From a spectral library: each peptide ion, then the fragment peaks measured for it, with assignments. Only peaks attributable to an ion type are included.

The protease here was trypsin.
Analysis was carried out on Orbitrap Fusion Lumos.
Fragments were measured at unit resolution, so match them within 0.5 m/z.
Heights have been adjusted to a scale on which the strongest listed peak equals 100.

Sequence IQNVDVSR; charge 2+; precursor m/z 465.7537
<peaks>
225.05;8 b2-NH3
242.15;13 b2
262.18;6 y2
356.18;5 b3
361.23;13 y3
400.24;22 y7-H2O^2
455.38;5 b4
476.31;19 y4
575.32;19 y5
672.38;10 y6-NH3
689.37;100 y6
690.26;7 y6+i
800.47;23 y7-NH3
817.49;25 y7
</peaks>
Confidence: firm, 99%

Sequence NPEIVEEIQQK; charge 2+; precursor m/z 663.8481
<peaks>
212.14;20 b2
275.23;7 y2
324.20;16 b3-NH3
341.15;19 b3
386.30;8 y3-NH3
403.32;8 y3
437.22;10 b4-NH3
454.31;15 b4
516.39;16 y4
536.35;7 b5-NH3
553.45;8 b5
607.07;38 y10^2
645.46;31 y5
646.59;16 y5+i
655.02;15 p-H2O^2
756.48;9 y6-H2O
774.42;56 y6
811.51;15 b7
812.55;7 b7+i
873.53;100 y7
986.62;56 y8
1097.66;11 y9-H2O
1115.64;24 y9
</peaks>
Confidence: firm, 99%